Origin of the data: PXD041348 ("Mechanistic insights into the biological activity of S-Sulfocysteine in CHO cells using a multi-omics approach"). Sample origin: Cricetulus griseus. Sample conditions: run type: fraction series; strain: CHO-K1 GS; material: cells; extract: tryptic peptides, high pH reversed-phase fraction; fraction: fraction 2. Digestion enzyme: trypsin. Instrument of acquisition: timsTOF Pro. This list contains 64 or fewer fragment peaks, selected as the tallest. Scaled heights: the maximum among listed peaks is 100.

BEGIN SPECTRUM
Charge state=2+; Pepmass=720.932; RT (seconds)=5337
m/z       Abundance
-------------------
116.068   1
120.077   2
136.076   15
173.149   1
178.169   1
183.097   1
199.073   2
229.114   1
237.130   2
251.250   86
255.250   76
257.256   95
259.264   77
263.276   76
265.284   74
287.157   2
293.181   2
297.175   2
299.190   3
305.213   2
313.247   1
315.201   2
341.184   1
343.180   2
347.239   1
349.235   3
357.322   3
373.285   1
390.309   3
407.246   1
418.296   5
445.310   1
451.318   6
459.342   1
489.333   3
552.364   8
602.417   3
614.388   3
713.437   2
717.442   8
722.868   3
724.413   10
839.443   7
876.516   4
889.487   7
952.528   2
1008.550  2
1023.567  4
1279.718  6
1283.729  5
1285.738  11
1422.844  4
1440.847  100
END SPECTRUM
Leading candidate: (+304.21)-IALDGDTK(+304.21)
ID confidence: 85%
Competing matches: none
Chemical formula: C51[13C]14H111N11[15N]4O20; Calculated monoisotopic mass: 1439.8481 Da; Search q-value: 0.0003; Organism: Cricetulus griseus; Observed mass: 1439.849 Da; Residues the ladder does not order: G5-D6
Labelled peaks: p = 1440.85, y4 = 724.41, y2 = 552.36, b4 = 717.44, y5 = 839.44, b6 = 889.49, y1 = 451.32, b1 = 418.30, y7 = 1023.57, b2 = 489.33, b3 = 602.42, y6 = 952.53, tag ion = 305.21